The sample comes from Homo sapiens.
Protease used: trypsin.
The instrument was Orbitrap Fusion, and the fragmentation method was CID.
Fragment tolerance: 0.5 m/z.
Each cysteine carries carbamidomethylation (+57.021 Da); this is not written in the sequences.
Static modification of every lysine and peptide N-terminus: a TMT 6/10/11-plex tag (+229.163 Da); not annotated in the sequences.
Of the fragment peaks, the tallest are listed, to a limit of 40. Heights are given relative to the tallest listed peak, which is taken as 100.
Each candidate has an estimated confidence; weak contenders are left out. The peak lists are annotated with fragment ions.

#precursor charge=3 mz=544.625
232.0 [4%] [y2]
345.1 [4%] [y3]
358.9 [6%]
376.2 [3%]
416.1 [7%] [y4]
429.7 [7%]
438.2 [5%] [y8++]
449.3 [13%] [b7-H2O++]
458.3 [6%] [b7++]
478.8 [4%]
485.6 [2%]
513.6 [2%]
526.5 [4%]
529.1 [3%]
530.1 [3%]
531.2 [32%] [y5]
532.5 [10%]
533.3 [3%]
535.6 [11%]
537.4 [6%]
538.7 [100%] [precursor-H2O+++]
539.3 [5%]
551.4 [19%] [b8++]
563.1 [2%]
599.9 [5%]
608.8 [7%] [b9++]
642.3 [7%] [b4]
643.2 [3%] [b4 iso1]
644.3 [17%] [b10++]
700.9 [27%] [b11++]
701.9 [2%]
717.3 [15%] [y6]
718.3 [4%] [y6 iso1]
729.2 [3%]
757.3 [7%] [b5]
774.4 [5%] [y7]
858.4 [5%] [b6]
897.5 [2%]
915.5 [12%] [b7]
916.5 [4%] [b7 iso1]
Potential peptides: {"LEGLDTGWN[+0.9840]ALGR": "firm"}
PTMs: deamidation on N9; Formula: C69[13C]4H115N18[15N]O23; Explained intensity: 78%; Species: Homo sapiens; Stretches of unproven order: L1-L4, G12-R13